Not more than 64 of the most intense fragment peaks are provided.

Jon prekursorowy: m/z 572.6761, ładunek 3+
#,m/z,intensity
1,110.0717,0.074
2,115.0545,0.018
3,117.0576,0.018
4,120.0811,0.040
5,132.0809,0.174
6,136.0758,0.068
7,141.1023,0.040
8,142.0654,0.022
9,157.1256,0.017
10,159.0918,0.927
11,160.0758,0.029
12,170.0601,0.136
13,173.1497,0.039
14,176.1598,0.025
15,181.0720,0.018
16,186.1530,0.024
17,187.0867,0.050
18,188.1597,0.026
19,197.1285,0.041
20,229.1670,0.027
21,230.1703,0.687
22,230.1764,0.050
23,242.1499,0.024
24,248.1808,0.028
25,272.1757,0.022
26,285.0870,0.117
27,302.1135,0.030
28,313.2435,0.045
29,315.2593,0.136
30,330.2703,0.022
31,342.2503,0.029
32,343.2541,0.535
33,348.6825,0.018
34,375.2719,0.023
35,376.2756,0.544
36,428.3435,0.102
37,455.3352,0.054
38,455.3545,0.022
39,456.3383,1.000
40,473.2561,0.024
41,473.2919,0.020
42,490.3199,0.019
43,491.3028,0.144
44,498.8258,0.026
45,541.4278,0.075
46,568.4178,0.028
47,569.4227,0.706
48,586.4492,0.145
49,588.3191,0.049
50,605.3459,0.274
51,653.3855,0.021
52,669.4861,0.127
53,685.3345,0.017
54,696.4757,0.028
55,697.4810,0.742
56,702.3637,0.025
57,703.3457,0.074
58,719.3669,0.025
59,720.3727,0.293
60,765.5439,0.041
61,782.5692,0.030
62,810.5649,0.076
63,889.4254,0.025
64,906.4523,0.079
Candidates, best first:
1. [TMT6plex]-LIIQIWDNDK[TMT6plex] (prob. 99%)
Modifications: a TMT 6/10/11-plex tag on the N-terminus and a TMT 6/10/11-plex tag on K10; Formula: C74[13C]8H132N16[15N]2O21; Share of listed intensity explained: 80%; Protein match: Myoferlin (MYOF, Q9NZM1); Position in protein: 1883-1892; Species: Homo sapiens; Neutral mass: 1715.006 Da; Order not fixed by the main ion series: none
Interpreted peaks:
* 456.3383 = b2+
* 159.0918 = W immonium
* 697.4810 = b4+
* 569.4227 = b3+
* 230.1703 = whole tag
* 376.2756 = y1+
* 343.2541 = b1+
* 720.3727 = y4+
* 605.3459 = y3+
* 491.3028 = y2+
* 315.2593 = a1+
* 669.4861 = a4+
* 428.3435 = a2+
* 906.4523 = y5+
* 810.5649 = b5+
* 541.4278 = a3+
* 703.3457 = y4-NH3+
* 588.3191 = y3-NH3+
* 302.1135 = internal WD
* 782.5692 = a5+
* 702.3637 = y4-H2O+
* 889.4254 = y5-NH3+
* 242.1499 = internal IQ
* 473.2919 = y2-H2O+

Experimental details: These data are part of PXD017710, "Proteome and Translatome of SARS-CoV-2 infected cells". Sample: Homo sapiens. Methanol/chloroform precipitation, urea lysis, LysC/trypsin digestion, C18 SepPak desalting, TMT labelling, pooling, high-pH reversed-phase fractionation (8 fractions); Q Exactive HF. Conditions of this sample: run type: fraction series; material: cells; fraction: 6. Proteins were subjected to digestion with trypsin. Mass spectrometer Q Exactive HF, fragmentation HCD.